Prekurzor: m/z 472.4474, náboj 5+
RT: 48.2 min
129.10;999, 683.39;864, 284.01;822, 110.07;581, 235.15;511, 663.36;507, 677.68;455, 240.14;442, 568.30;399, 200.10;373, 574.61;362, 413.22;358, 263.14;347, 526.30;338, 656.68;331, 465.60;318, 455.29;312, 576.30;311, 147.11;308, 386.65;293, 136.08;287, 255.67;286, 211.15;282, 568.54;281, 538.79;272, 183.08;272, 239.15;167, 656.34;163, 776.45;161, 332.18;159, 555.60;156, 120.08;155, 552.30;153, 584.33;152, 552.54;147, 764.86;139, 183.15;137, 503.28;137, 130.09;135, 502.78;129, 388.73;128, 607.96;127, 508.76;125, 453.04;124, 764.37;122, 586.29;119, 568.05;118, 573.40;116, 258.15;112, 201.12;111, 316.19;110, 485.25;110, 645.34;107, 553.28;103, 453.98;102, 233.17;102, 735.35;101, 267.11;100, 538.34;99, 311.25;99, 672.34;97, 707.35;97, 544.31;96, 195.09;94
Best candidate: AQKPLVGHNMMM[Oxidation]DLLHLHEK, probability 80%; alternatively AQKPLVGHNMM[Oxidation]MDLLHLHEK, probability 15%
Positional isomers that this scan does not fully resolve.
Measured neutral mass: 2357.201 Da
Marked peaks for the first candidate:
129.10;999 "y1-H2O", 683.39;864 "?", 284.01;822 "?", 110.07;581 "H immonium", 235.15;511 "?", 663.36;507 "y5", 677.68;455 "y17+++", 240.14;442 "?", 568.30;399 "?", 200.10;373 "b2", 574.61;362 "y14+++", 413.22;358 "y3", 263.14;347 "?", 526.30;338 "y4", 656.68;331 "?", 465.60;318 "?", 455.29;312 "?", 576.30;311 "y9++", 147.11;308 "y1", 386.65;293 "?", 136.08;287 "?", 255.67;286 "?", 211.15;282 "?", 568.54;281 "?", 538.79;272 "b10++", 183.08;272 "b2-NH3", 239.15;167 "?", 656.34;163 "?", 776.45;161 "y6", 332.18;159 "y5++", 555.60;156 "y13+++", 120.08;155 "?", 552.30;153 "?", 584.33;152 "?", 552.54;147 "?", 764.86;139 "y12++ 13C", 183.15;137 "?", 503.28;137 "y8++ 13C", 130.09;135 "y1-NH3", 502.78;129 "y8++", 388.73;128 "y6++", 607.96;127 "?", 508.76;125 "?", 453.04;124 "?", 764.37;122 "y12++", 586.29;119 "?", 568.05;118 "?", 573.40;116 "?", 258.15;112 "y2-H2O", 201.12;111 "?", 316.19;110 "?", 485.25;110 "?", 645.34;107 "?", 553.28;103 "?", 453.98;102 "?", 233.17;102 "?", 735.35;101 "?", 267.11;100 "?", 538.34;99 "b5", 311.25;99 "?", 672.34;97 "?", 707.35;97 "y11++", 544.31;96 "?", 195.09;94 "?"

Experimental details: organism=Homo sapiens. For digestion, trypsin was used. Spectra were acquired by HCD fragmentation.